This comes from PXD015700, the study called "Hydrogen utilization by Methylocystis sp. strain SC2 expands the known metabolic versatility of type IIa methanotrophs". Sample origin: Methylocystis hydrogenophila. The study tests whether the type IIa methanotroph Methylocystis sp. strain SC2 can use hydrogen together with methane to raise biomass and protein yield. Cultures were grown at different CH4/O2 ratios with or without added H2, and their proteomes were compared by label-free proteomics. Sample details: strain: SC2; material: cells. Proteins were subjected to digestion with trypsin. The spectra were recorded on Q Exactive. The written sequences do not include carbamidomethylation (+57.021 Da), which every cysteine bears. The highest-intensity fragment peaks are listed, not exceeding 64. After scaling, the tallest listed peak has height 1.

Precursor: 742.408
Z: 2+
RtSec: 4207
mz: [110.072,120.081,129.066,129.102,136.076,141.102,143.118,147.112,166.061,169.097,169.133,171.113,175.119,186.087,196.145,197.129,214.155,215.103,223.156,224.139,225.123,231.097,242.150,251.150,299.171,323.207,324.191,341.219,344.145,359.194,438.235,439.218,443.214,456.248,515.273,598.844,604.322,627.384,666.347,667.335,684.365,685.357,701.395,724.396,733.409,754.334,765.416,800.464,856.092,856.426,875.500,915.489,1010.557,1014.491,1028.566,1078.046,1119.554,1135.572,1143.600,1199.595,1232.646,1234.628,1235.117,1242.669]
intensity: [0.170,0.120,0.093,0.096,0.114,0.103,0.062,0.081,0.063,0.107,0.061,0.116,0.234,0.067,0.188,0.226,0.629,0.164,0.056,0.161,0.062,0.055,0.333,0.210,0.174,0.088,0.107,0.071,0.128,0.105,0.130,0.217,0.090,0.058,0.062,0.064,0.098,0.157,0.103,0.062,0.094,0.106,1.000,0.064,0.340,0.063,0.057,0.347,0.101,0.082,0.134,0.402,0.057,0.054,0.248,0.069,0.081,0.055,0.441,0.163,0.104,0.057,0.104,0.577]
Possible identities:
1. QIVDLDVPQSTIR | 0.99
Modified residues: none | Chemical formula: C64H110N18O22 | Monoisotopic mass: 1482.8042 Da | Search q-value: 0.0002
Ions assigned:
y_6+ 701.395
a_2+ 214.155
y_11+ 1242.669
y_10+ 1143.600
y_8+ 915.489
y_7+ 800.464
precursor-H2O++ 733.409
b_2+ 242.150
y_9+ 1028.566
y_1+ 175.119
int(VP) 197.129
b_4-NH3+ 439.218
int(VD) 215.103
b_2-H2O+ 224.139
b_4-H2O+ 438.235
int(DLD) 344.145
b_3-NH3+ 324.191
b_6-H2O+ 666.347
int(VDLD) 443.214
b_3-H2O+ 323.207
b_3+ 341.219
b_6-NH3+ 667.335
b_2-NH3+ 225.123
int(VP-CO) 169.133
b_4+ 456.248
b_7-H2O+ 765.416
y_9-H2O+ 1010.557